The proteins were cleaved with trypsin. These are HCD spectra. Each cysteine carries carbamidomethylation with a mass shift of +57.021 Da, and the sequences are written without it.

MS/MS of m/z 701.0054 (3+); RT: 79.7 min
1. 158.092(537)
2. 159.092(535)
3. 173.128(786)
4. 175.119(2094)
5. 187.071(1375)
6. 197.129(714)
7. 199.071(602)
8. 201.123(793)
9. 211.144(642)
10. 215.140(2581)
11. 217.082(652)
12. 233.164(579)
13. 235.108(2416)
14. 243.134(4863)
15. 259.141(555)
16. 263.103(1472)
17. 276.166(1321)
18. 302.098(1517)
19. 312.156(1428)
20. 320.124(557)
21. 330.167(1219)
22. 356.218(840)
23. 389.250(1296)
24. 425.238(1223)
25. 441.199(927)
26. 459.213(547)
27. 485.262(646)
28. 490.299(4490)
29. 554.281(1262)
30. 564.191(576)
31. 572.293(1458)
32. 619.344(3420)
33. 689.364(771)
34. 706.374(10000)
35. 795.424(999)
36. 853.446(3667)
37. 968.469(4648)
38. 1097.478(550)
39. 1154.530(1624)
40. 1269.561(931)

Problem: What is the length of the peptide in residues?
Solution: The peptide has 18 residues.

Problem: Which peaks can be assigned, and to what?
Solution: 158.092: y1-NH3; 173.128: int(SL-CO); 175.119: y1; 187.071: int(GE); 199.071: int(ES-H2O); 201.123: int(SL); 215.140: a2; 217.082: int(ES); 235.108: int(FS); 243.134: b2; 259.141: y2-NH3; 263.103: int(FD); 276.166: y2; 302.098: int(DGE); 312.156: int(IES-H2O); 320.124: int(FDG); 330.167: int(IES); 356.218: b3; 389.250: y3; 459.213: int(EIES); 485.262: b4; 490.299: y4; 554.281: b5-H2O; 572.293: b5; 619.344: y5; 706.374: y6; 853.446: y7; 968.469: y8; 1154.530: y10; 1269.561: y11

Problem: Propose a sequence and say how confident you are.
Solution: IEIESLFDGEDFSETLTR - very strong

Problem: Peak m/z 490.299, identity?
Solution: m/z 490.299, ion y4, the last 4 residues (TLTR), charge 1+.